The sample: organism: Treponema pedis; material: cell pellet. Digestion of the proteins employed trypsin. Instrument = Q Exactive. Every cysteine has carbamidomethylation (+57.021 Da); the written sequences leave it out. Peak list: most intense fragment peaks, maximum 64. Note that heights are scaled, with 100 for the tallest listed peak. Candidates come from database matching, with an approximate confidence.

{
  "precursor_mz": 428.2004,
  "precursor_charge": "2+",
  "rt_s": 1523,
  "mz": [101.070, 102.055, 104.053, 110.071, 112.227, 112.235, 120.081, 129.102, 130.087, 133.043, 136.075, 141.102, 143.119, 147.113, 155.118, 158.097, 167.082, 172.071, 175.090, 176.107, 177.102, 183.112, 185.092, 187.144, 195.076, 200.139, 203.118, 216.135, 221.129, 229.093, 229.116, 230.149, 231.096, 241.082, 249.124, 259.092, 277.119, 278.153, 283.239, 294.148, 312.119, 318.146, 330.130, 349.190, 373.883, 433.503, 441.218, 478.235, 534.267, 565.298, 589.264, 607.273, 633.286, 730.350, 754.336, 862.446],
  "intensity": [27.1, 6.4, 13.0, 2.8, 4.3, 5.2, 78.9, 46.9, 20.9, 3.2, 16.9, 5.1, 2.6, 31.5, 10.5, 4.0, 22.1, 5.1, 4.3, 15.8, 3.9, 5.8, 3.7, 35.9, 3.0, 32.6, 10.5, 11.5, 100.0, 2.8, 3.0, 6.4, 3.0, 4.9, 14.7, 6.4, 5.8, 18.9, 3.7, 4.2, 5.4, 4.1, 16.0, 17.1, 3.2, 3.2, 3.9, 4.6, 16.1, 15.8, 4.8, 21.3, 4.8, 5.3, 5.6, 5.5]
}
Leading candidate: TFEEAMK, 99%
Modifications: none
Formula: C37H58N8O13S
Calculated mass: 854.3844 Da
Mass error: +2.2 ppm
Explained intensity: 57%
Backbone bonds with an ion: 6 of 6
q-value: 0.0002
Source protein: Malate dehydrogenase (TPE_1890, S6A8T0)
Precursor neutral mass: 854.386 Da
Stretches of unproven order: none
Fragment ions:
* 102.06 = imm E
* 104.05 = imm M
* 120.08 = imm F
* 129.10 = y1-H2O
* 130.09 = y1-NH3
* 147.11 = y1
* 221.13 = a2
* 231.10 = internal EE-CO
* 241.08 = internal EE-H2O
* 249.12 = b2
* 259.09 = internal EE
* 277.12 = internal FE
* 278.15 = y2
* 312.12 = internal EEA-H2O
* 330.13 = internal EEA
* 349.19 = y3
* 478.24 = y4
* 589.26 = y5-H2O
* 607.27 = y5
* 754.34 = y6